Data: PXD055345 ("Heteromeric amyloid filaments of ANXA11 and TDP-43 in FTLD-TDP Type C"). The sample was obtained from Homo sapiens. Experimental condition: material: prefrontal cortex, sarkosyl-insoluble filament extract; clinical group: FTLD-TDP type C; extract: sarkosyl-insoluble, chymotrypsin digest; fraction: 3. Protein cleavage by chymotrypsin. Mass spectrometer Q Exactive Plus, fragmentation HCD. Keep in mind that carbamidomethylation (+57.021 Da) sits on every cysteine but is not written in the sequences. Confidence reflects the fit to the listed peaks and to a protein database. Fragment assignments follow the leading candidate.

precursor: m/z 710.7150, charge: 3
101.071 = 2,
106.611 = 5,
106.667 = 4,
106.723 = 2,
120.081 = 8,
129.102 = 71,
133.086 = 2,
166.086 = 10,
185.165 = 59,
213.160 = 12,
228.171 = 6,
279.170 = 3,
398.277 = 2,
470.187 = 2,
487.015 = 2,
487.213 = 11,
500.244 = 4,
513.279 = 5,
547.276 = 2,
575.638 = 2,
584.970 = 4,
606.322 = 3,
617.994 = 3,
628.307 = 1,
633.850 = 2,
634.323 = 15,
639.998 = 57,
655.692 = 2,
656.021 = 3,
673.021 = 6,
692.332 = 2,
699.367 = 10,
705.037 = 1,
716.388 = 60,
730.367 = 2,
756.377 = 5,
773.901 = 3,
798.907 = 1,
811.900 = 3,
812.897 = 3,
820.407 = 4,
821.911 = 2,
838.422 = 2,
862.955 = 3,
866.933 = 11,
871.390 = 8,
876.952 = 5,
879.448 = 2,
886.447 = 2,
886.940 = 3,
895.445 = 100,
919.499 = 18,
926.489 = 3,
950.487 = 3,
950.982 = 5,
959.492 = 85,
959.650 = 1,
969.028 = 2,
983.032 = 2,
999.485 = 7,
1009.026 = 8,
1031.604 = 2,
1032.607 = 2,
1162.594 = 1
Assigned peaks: y15++ 895.45 | y16++ 959.49 | y11++ 716.39 | a2 185.17 | y16+++ 640.00 | y7 919.50 | b2 213.16 | y14++ 866.93 | b7 699.37 | y1 166.09 | y17++ 1009.03 | immonium F 120.08 | y17+++ 673.02 | internal VK 228.17 | y16-NH3++ 950.98 | internal DLRQ 513.28 | y15-NH3++ 886.94 | b16++ 926.49 | y16-H2O++ 950.49 | y12++ 773.90 | y2 279.17 | b11++ 606.32 | b17++ 983.03 | b4 398.28 | y15-H2O++ 886.45 | immonium Q 101.07 | y13++ 838.42 | y9 1162.59 | precursor-NH3+++ 705.04
Candidate: LVKGGEDLRQDQRVEQLF (confidence 99%)
Theoretical neutral mass: 2129.1229 Da
Precursor mass error: +0.1 ppm
Source protein: DNA-dependent protein kinase catalytic subunit (PRKDC, P78527)
Position in protein: 3751-3768
Neutral mass: 2129.123 Da
Stretches of unproven order: L8-R9, Q10-D11, Q12-Q16